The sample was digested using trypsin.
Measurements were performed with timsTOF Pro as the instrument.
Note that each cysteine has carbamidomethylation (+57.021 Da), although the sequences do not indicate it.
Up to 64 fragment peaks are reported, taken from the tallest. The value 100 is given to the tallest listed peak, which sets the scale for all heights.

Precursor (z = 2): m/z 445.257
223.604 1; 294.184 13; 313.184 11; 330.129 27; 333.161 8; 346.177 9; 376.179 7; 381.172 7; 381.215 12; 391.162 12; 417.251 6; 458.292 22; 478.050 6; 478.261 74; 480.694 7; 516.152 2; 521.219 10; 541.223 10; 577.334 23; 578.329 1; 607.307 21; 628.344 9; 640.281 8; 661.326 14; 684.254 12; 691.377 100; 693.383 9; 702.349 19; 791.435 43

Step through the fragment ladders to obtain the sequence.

The precursor ion (m/z 445.257, charge 2+) has a neutral mass of 888.499 Da.

y ions in order from the C-terminus, measured from water plus a proton (19.018):
y2 294.184: +275.166 = a gap that may be F + K (this step gives no order)
y3 381.215: +87.031 = S
y4 478.261: +97.046 = P
y5 577.334: +99.073 = V
y6 691.377: +114.043 = N
Difference between MH+ and the last y ion: 198.13 = possibly V + V

Result: [198.13 Da]NVPS[275.166 Da], incomplete where a mass is shown.

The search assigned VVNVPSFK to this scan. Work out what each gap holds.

- VV: calculated 198.137, observed 198.13
- FK: calculated 275.163, observed 275.166
The peptide's calculated mass is 888.507 Da.

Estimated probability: 99%
Matched peaks: y2 (294.184); b3 (313.184); y3 (381.215); y4 (478.261); y5 (577.334); b6-H2O (578.329); y6 (691.377)